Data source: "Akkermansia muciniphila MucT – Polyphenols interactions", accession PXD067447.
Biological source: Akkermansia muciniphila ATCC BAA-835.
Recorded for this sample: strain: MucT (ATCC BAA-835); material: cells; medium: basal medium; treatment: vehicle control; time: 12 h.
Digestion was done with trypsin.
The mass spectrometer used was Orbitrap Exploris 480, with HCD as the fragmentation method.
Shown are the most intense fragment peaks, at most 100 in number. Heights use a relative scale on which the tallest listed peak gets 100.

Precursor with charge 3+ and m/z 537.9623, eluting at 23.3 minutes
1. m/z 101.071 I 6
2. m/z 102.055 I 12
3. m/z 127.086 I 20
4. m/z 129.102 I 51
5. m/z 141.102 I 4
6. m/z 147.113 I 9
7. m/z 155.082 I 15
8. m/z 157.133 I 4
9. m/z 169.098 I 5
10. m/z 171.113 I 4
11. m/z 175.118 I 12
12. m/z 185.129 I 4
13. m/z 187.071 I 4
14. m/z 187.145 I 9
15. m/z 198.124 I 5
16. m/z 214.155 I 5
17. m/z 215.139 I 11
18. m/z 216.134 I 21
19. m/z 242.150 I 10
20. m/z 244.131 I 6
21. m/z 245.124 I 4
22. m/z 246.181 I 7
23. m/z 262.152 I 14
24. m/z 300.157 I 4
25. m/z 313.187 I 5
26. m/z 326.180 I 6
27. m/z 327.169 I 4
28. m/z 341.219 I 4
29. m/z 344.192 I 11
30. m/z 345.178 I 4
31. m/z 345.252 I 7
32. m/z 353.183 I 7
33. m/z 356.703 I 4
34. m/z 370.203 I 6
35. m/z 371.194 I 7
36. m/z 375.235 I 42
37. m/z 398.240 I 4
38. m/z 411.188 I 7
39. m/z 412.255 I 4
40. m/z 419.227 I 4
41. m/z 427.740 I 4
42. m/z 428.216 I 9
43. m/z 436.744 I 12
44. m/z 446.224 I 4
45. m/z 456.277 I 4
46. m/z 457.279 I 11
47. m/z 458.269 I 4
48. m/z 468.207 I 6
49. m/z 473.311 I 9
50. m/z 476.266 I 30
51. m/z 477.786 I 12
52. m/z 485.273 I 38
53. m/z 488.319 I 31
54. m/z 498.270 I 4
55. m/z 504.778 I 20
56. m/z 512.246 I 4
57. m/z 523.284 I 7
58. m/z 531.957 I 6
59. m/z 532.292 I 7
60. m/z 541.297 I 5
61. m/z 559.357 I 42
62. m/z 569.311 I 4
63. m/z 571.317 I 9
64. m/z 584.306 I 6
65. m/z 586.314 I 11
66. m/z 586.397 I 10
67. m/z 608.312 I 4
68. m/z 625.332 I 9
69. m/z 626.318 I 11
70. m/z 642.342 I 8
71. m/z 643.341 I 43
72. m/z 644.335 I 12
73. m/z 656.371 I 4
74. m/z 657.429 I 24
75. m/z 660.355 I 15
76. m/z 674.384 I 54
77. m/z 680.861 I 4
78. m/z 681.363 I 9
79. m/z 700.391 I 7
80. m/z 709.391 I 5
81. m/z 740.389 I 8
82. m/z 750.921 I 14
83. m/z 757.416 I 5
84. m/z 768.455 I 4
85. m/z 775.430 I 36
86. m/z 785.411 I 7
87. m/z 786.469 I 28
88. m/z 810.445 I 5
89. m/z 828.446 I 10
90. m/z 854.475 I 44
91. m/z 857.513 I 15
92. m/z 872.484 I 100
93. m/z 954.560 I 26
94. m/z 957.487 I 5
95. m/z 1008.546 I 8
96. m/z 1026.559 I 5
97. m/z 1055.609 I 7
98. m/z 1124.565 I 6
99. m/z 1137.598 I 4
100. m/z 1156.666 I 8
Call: SKQLEGPPTDALLSR (confident)
Molecular formula: C69H118N20O24
Monoisotopic mass: 1610.8628 Da
Error: +1.4 ppm
Matched intensity: 64%
Bond coverage: 13 of 14
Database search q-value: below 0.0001
Protein: Sel1 domain protein repeat-containing protein (Amuc_1976, B2UNS3)
Residues: 42-56
Residues whose order the peaks leave open: S1-K2
Assignments:
y1+ 175.118
y2+ 262.152
y3+ 375.235
y4+ 488.319
y5+ 559.357
y6+ 674.384
y7+ 775.430
y8+ 872.484
y8++ 436.744
y9++ 485.273
y10+ 1026.559
b2+ 216.134
b3+ 344.192
b4+ 457.279
b5+ 586.314
b6+ 643.341
b7+ 740.389
b8++ 419.227
b11+ 1124.565
y2-NH3+ 245.124
y6-H2O+ 656.371
y7-H2O+ 757.416
y8-H2O+ 854.475
y8-H2O++ 427.740
y9-H2O++ 476.266
y10-H2O+ 1008.546
y10-H2O++ 504.778
y11-H2O+ 1137.598
b2-H2O+ 198.124
b3-H2O+ 326.180
b3-NH3+ 327.169
b6-H2O+ 625.332
b6-NH3+ 626.318
precursor-H2O+++ 531.957
precursor-NH3+++ 532.292
internal-GP-CO 127.086
internal-GP 155.082
internal-AL-CO 157.133
internal-AL 185.129
internal-EG 187.071
internal-QL-CO 214.155
internal-QL 242.150
internal-LEG 300.157
internal-GPPT 353.183
internal-QLE 371.194
internal-PPTD 411.188
internal-QLEG 428.216
immonium Q 101.071
immonium E 102.055
Likely also present: LTDKTTPAEALQVVK (3+), giving y1+ 147.113, b2+ 215.139, y2+ 246.181, y3+ 345.252, y4+ 473.311, y5+ 586.397, y6+ 657.429, b6+ 660.355, y7+ 786.469, b8+ 828.446, y8+ 857.513, y9+ 954.560, b9+ 957.487, y10+ 1055.609